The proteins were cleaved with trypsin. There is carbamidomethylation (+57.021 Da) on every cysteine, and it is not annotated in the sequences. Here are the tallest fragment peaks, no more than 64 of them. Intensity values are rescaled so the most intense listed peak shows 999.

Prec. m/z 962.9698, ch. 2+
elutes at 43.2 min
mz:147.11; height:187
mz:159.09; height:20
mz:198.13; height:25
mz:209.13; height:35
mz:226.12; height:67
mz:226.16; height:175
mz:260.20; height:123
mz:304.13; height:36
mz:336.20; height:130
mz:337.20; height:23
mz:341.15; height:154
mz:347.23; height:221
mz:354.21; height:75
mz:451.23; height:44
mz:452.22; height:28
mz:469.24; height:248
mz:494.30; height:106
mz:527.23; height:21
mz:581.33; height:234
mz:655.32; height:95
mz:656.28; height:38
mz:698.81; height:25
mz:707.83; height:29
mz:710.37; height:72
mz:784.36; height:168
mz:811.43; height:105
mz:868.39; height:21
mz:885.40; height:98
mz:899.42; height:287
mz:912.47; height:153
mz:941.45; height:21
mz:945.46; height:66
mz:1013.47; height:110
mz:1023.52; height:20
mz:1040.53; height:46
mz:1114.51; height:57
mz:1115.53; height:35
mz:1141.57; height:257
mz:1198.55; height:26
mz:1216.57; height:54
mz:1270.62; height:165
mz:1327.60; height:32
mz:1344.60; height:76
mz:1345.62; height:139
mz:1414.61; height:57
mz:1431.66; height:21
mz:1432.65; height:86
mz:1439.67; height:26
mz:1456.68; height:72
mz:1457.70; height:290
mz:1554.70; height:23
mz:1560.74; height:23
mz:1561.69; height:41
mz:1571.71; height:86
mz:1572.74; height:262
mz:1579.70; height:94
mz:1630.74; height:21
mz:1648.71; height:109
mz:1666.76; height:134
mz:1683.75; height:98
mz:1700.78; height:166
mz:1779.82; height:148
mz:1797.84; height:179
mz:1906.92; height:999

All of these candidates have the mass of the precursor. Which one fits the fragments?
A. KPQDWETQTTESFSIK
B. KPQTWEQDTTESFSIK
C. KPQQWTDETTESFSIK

A, which is KPQDWETQTTESFSIK. The matched b and y ions number 23 for A, 15 for B and 15 for C.

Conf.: almost certain, 99%
Interpreted peaks:
ion	m/z
y1	147.11
immonium W	159.09
int(PQ-CO)	198.13
b2-NH3	209.13
int(PQ)	226.12
b2	226.16
y2	260.20
b3-H2O	336.20
int(PQD)	341.15
y3	347.23
b3	354.21
b4-H2O	451.23
b4-NH3	452.22
b4	469.24
y4	494.30
int(PQDW)	527.23
y5	581.33
b5	655.32
y6	710.37
b6	784.36
y7	811.43
b7-NH3	868.39
b7	885.40
y8	912.47
b8	1013.47
y9	1040.53
b9	1114.51
y10	1141.57
b10-NH3	1198.55
y11	1270.62
b11-NH3	1327.60
b11	1344.60
b12-NH3	1414.61
b12	1431.66
y12-NH3	1439.67
y12	1456.68
y13-NH3	1554.70
b13-NH3	1561.69
y13	1571.71
b14-NH3	1648.71
y15-NH3	1779.82